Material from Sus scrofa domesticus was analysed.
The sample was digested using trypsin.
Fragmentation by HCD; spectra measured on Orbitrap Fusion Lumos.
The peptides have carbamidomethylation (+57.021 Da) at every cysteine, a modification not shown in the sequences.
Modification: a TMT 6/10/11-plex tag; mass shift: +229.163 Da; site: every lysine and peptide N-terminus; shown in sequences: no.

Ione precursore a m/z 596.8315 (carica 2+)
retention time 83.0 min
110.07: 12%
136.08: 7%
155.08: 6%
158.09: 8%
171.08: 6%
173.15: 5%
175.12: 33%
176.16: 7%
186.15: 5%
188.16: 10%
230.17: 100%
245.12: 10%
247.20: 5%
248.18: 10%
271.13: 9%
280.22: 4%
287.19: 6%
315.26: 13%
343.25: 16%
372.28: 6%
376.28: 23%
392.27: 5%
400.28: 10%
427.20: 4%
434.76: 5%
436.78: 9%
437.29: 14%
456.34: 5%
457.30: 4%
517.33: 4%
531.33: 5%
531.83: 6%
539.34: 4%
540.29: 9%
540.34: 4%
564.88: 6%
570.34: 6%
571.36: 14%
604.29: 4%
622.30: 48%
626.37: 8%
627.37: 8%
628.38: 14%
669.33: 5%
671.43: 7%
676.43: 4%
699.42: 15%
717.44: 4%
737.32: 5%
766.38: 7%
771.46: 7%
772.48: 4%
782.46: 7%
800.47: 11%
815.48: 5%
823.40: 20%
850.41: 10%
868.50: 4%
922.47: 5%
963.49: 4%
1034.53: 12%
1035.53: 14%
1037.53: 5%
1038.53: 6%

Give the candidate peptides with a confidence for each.
IIDGATMSR
Confidence in the match: almost certain, 99%

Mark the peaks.
230.17	cleaved tag
622.30	y6
175.12	y1
343.25	b1
699.42	b5
571.36	b3
628.38	b4
315.26	a1
800.47	b6
850.41	y8
245.12	y2-NH3
158.09	y1-NH3
671.43	a5
782.46	b6-H2O
737.32	y7
456.34	b2
772.48	a6
604.29	y6-H2O

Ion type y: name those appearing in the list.
y1, y6, y7 and y8.

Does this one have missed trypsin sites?
None were missed.

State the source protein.
Dihydrolipoamide acetyltransferase component of pyruvate dehydrogenase complex (DBT, A0A5G2QFH7), residues 701 to 709; number of other genes with the same peptide: 7.

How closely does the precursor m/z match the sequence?
Calculation gives m/z 596.8315, hence an error of 0.0 ppm.